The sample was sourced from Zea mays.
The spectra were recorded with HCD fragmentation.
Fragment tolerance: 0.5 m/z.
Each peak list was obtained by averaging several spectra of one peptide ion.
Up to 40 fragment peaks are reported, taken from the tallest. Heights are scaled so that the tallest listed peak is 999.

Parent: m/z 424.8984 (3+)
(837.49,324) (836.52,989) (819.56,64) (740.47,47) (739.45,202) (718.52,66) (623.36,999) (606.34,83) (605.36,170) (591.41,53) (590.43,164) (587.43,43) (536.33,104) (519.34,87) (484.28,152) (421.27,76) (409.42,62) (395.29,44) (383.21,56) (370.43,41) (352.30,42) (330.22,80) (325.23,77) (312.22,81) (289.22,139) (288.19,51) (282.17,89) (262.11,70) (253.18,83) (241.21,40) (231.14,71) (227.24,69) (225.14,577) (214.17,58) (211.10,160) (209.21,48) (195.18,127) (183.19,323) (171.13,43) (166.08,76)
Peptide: LVSHPIAAHDGR, probable
Modifications: none
Molecular formula: C55H89N19O16
Theoretical neutral mass: 1271.6735 Da
Bonds covered: 4 of 11
Annotated peaks: {"195.18": "b2-18", "214.17": "y2-18", "282.17": "b3-18", "330.22": "y3-17", "370.43": "y7^2", "395.29": "b8^2", "484.28": "y4", "718.52": "b7", "739.45": "y7", "740.47": "y7 M+1", "836.52": "y8", "837.49": "y8 M+1"}